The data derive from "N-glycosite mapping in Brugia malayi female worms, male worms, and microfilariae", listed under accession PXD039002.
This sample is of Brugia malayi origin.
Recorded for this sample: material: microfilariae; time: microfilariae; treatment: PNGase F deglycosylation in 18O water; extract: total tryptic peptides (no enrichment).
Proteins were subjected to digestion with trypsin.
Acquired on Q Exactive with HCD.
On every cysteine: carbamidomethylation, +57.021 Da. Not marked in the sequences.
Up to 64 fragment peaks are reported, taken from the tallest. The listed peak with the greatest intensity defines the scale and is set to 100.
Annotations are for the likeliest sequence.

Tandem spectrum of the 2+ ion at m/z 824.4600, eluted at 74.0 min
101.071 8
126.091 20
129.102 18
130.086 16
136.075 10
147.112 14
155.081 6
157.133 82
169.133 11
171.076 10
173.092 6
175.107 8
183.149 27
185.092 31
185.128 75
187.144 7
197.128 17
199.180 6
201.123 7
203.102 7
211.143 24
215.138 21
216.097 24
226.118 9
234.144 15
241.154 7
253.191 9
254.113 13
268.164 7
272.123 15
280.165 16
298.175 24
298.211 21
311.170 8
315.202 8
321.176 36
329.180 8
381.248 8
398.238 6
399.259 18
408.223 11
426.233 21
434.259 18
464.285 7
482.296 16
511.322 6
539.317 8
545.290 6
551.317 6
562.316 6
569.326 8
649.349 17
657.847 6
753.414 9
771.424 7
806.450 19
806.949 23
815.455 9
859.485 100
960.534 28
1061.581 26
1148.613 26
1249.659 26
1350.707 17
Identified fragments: 859.49 = y8; 157.13 = a2; 185.13 = b2; 321.18 = y3; 185.09 = internal-TT-H2O; 960.53 = y9; 183.15 = internal-PL-CO; 1061.58 = y10; 1148.61 = y11; 1249.66 = y12; 216.10 = internal-SQ; 298.18 = internal-PLS; 211.14 = internal-PL; 298.21 = b3; 426.23 = internal-PLSQ; 215.14 = internal-LT; 129.10 = y1-H2O; 434.26 = y4; 399.26 = b4; 1350.71 = y13; 649.35 = y6; 197.13 = internal-LT-H2O; 280.17 = internal-PLS-H2O; 130.09 = y1-NH3; 482.30 = b5-H2O; 234.14 = y2; 147.11 = y1; 815.46 = precursor-H2O^2; 175.11 = internal-TT-CO; 329.18 = internal-LSQ; 539.32 = internal-PLSQI; 381.25 = b4-H2O; 569.33 = b6-H2O; 311.17 = internal-LSQ-H2O; 101.07 = imm Q; 203.10 = internal-TT; 771.42 = b8-H2O; 187.14 = internal-LT-CO; 201.12 = internal-LS; 545.29 = y5-NH3; 562.32 = y5
Putative IDs:
  ALLTTSTTPLSQISSK	firm
Elemental formula: C71H126N18O26; Calculated monoisotopic mass: 1646.9091 Da; From protein: Beta'-coat protein (Bma-copb-2, A0A0H5SR49); Position in protein: 897-912; Organism: Brugia malayi; Measured neutral mass: 1646.905 Da; Order taken from the database: A1-L2, P9-L10